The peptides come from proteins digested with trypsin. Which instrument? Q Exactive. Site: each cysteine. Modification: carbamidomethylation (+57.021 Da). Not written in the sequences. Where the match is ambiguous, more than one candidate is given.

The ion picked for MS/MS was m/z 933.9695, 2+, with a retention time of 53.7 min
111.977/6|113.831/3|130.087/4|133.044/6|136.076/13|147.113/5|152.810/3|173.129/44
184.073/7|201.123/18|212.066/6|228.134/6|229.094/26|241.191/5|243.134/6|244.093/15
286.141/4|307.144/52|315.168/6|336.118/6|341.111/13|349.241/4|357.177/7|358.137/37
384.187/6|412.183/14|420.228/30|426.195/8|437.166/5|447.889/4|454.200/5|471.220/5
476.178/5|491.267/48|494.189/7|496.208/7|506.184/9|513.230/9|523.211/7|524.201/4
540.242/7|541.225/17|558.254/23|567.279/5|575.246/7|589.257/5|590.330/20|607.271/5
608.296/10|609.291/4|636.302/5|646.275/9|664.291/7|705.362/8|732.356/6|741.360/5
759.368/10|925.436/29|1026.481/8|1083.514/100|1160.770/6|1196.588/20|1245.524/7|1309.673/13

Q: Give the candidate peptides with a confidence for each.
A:
1. SLNNELIGTGYDVALCK, 99%

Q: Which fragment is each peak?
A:
y(1)	147.113
y(2)	307.144
y(3)	420.228
y(4)	491.267
y(5)	590.330
y(6)	705.362
y(8)	925.436
y(9)	1026.481
y(10)	1083.514
y(11)	1196.588
y(12)	1309.673
b(2)	201.123
b(3)	315.168
b(5)	558.254
y(1)-NH3	130.087
b(4)-NH3	412.183
b(5)-H2O	540.242
b(5)-NH3	541.225
a(2)	173.129
internal-LN	228.134
internal-NN	229.094
internal-EL	243.134
internal-NE	244.093
internal-DVA	286.141
internal-GYD	336.118
internal-NEL	357.177
internal-NNE	358.137
internal-TGYD	437.166
internal-LNNE	471.220
imm C(cam)	133.044
imm Y	136.076